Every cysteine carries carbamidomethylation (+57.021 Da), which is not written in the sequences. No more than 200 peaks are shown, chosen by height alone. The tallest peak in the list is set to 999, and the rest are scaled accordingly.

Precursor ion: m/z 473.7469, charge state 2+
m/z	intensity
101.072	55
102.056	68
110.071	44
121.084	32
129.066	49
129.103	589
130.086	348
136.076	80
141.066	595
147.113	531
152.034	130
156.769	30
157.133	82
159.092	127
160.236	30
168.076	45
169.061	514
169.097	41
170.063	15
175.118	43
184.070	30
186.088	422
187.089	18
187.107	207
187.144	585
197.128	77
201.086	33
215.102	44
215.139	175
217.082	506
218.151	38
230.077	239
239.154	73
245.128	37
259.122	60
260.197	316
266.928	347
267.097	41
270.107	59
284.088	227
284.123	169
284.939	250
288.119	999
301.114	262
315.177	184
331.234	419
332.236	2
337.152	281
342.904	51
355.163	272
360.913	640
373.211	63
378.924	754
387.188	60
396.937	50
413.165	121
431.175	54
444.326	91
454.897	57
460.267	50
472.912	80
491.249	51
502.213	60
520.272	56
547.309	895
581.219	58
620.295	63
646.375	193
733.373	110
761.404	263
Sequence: ANDVSEAIK
Assignment confidence: very high
Alternative assignments: none in contention
Elemental formula: C39H67N11O16; Theoretical neutral mass: 945.4767 Da; Precursor mass error: +2.7 ppm; Cleavages seen: 6 of 8; Order not fixed by the main ion series: A1-N2, S5-E6
Explained peaks: 102.056 = Imm-E | 129.103 = y1-H2O | 130.086 = y1-NH3 | 147.113 = y1 | 168.076 = b2-H2O | 169.061 = b2-NH3 | 170.063 = b2-NH3 isotope | 186.088 = b2 | 187.089 = b2 isotope | 260.197 = y2 | 270.107 = int. SEA-H2O | 284.088 = b3-NH3 | 288.119 = int. SEA | 301.114 = b3 | 315.177 = y6-NH3++ | 331.234 = y3 | 332.236 = y3 isotope | 387.188 = int. VSEA | 431.175 = int. DVSE | 547.309 = y5 | 646.375 = y6 | 761.404 = y7

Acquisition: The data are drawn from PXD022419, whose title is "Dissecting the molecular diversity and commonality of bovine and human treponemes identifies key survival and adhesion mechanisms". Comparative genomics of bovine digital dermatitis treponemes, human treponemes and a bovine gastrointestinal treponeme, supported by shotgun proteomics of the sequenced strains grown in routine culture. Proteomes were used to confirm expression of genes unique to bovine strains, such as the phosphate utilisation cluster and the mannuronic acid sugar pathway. Sample conditions: material: cell pellet. Cleaved with trypsin. Mass spectrometer used: Q Exactive.